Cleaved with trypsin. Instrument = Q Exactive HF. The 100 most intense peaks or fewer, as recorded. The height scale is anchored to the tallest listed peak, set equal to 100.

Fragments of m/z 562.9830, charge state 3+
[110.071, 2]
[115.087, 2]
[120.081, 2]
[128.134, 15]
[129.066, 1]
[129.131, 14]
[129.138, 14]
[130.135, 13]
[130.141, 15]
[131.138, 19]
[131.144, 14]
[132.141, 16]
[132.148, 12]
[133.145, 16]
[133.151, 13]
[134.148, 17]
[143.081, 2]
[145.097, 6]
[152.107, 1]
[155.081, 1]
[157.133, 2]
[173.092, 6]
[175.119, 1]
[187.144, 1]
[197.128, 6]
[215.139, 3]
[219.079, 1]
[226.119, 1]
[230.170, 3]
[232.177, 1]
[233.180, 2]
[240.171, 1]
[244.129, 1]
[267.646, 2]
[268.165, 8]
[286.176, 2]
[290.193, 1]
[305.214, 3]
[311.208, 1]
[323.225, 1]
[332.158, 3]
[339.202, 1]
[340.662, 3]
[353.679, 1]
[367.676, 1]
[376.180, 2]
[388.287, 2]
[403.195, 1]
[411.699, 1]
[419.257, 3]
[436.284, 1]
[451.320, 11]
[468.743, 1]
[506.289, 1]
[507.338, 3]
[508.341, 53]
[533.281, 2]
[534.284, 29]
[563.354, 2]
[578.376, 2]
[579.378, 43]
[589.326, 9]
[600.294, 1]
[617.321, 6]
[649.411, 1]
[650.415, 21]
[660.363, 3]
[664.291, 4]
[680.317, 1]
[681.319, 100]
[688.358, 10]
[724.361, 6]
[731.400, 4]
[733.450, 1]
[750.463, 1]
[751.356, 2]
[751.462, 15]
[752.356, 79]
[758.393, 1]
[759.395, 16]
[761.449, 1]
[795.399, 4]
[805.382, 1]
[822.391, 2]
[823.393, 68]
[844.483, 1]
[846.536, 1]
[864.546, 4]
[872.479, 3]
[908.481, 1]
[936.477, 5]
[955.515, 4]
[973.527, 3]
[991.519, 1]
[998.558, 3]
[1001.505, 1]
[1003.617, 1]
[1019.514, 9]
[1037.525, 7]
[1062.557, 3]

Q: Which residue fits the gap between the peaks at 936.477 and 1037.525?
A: A difference of 101.048 is observed; it matches threonine (T), residue mass 101.048.

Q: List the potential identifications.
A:
1. [+304.2071]-NDM[+15.9949]AALTAAGK[+304.2071] (confidence 0.99)

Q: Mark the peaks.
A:
  115.087 int AA-CO
  128.134 reporter ion
  129.066 int AG
  129.131 reporter ion
  129.138 reporter ion
  130.135 reporter ion
  130.141 reporter ion
  131.138 reporter ion
  131.144 reporter ion
  132.141 reporter ion
  132.148 reporter ion
  133.145 reporter ion
  133.151 reporter ion
  134.148 reporter ion
  143.081 int AA
  145.097 int TA-CO
  155.081 int TA-H2O
  173.092 int TA
  187.144 int LT-CO
  197.128 int LT-H2O
  215.139 int LT
  219.079 int M[+15.9949]A
  226.119 int TAA-H2O
  244.129 int TAA
  268.165 int ALT-H2O
  286.176 int ALT
  290.193 y3^2+
  305.214 intact tag
  419.257 b1
  451.320 y1
  506.289 a2
  508.341 y2
  534.284 b2
  579.378 y3
  617.321 b3-CH4SO
  650.415 y4
  664.291 b3-NH3
  681.319 b3
  688.358 b4-CH4SO
  724.361 a4
  733.450 y5-H2O
  751.462 y5
  752.356 b4
  759.395 b5-CH4SO
  795.399 a5
  805.382 b5-H2O
  823.393 b5
  846.536 y6-H2O
  864.546 y6
  872.479 b6-CH4SO
  908.481 a6
  936.477 b6
  973.527 b7-CH4SO
  1019.514 b7-H2O
  1037.525 b7

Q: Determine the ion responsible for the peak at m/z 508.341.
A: The peak at m/z 508.341 comes from y2, that is, the last 2 residues (GK), charge 1+.